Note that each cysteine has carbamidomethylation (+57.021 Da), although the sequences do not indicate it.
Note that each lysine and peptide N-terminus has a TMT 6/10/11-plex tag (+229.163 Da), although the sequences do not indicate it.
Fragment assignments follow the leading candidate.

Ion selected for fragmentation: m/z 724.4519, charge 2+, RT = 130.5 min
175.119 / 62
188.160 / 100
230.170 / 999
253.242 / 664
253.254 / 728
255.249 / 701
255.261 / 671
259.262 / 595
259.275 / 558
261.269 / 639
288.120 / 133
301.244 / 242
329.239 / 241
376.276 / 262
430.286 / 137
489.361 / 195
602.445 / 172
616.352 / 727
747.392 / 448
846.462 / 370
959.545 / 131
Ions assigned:
230.170 cleaved tag
616.352 b4
747.392 b5
846.462 b6
376.276 y1
301.244 a1
329.239 b1
489.361 y2
602.445 y3
430.286 b2
288.120 int. TAD
959.545 b7
Proposed sequence: VTADMVIIK (confidence 99%)
Mods: only the fixed ones
Calculated monoisotopic mass: 1446.8886 Da
Share of listed intensity explained: 46%
Bonds covered: 7 of 8
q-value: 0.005
Source protein: Glycine--tRNA ligase (MGAL_10B063688, A0A8B6D126)
Residues: 553-561
Residues whose order the peaks leave open: A3-D4

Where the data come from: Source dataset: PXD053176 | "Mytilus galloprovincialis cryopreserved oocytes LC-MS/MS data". Material from Mytilus galloprovincialis was analysed. Sample conditions: material: oocytes; multiplexed conditions: seawater control, DMSO 1.5 M, ethylene glycol 1.5 M, each cryoprotectant with flash freezing or monitored slow freezing; fraction: 6. Proteins were digested with trypsin. These spectra were measured on LTQ Orbitrap Elite.